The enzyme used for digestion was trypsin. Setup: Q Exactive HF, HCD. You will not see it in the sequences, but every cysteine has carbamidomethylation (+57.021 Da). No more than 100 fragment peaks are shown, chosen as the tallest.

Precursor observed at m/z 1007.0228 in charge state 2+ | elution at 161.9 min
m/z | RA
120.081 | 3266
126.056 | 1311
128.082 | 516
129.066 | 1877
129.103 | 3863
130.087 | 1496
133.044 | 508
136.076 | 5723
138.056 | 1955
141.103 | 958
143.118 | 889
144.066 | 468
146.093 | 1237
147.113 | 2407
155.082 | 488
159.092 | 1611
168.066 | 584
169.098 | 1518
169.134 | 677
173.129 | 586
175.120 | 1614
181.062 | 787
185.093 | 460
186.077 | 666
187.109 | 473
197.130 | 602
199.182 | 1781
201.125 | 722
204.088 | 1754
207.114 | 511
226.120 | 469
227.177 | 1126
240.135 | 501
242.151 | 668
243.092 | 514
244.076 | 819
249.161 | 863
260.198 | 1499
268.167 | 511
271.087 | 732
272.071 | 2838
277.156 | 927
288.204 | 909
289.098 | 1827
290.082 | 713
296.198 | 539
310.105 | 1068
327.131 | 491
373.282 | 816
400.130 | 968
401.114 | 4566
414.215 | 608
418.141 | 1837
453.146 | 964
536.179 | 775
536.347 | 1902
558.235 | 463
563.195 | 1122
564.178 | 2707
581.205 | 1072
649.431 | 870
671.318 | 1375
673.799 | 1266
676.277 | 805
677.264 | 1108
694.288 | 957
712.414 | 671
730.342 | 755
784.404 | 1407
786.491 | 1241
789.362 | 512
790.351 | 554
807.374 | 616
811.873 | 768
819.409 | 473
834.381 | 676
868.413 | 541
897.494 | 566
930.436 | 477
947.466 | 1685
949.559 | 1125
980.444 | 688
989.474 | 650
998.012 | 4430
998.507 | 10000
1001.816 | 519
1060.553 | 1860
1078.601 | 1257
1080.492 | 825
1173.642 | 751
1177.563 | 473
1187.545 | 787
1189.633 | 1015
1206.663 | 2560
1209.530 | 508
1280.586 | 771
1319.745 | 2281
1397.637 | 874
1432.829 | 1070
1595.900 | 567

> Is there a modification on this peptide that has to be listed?
No, there is none to report.

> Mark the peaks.
147.113,y1
260.198,y2
373.282,y3
536.347,y4
649.431,y5
786.491,y6
949.559,y7
1078.601,y8
1206.663,y9
1319.745,y10
1432.829,y11
1595.900,y12
289.098,b2
418.141,b3
581.205,b4
694.288,b5
807.374,b6
129.103,y1-18
130.087,y1-17
1189.633,y9-17
271.087,b2-18
272.071,b2-17
400.130,b3-18
401.114,b3-17
563.195,b4-18
564.178,b4-17
676.277,b5-18
677.264,b5-17
789.362,b6-18
790.351,b6-17
1209.530,b9-18
673.799,b10-18(2+)
730.342,b11-18(2+)
811.873,b12-18(2+)
868.413,b13-18(2+)
998.012,prec-18(2+)
998.507,prec-17(2+)
199.182,internal LI-28
227.177,internal LI
242.151,internal IQ
249.161,internal YL-28
277.156,internal YL
290.082,internal CE
414.215,internal YHI
453.146,internal CEY
558.235,internal QEYH
133.044,immonium C(cam)
136.076,immonium Y

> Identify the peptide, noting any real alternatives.
QCEYLIQEYHIYLLK [99%]

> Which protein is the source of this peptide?
Aspartate aminotransferase (A0A8R1WID8), residues 363 to 377.

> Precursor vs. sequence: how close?
The m/z calculates to 1007.0111, so the error is +11.6 ppm.